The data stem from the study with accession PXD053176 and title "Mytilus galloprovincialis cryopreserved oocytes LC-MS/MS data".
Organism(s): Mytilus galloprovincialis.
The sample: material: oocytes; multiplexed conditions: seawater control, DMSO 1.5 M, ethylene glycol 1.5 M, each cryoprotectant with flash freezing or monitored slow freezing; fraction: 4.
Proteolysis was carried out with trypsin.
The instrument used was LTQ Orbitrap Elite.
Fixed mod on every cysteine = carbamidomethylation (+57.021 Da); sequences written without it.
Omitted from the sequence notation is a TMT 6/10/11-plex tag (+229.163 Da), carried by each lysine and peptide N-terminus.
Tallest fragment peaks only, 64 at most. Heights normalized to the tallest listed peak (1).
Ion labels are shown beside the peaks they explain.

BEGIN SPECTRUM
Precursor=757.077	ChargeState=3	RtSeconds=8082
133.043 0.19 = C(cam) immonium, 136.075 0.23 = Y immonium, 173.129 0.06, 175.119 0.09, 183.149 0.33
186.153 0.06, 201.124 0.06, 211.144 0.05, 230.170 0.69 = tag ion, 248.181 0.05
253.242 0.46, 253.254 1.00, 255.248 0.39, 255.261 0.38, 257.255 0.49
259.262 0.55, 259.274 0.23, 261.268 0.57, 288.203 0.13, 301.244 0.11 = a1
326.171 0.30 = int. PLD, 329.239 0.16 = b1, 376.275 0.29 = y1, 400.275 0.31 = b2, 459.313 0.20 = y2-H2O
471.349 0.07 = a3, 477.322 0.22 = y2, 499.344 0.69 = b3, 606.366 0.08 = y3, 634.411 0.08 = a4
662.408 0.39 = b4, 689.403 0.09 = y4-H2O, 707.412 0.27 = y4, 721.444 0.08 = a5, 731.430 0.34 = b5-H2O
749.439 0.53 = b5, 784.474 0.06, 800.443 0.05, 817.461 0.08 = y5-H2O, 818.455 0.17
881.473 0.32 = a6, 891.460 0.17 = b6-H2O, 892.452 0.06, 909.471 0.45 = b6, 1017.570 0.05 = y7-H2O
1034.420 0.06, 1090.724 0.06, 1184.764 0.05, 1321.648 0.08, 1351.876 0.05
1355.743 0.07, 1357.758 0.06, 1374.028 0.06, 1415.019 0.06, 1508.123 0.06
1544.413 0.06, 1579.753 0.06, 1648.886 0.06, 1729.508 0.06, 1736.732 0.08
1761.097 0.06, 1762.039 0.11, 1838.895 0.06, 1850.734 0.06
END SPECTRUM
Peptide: VAVYSCPLDSLQTETK
Certainty: secure, 99%
PTMs: only the fixed ones; Monoisotopic mass: 2268.2077 Da; Explained intensity: 50%; Bond coverage: 10 of 15; Protein: T-complex protein 1 subunit theta (MGAL_10B079740, A0A8B6CDY5); Species: Mytilus galloprovincialis; Neutral mass: 2268.209 Da; Order not shown by the fragments: P7-Q12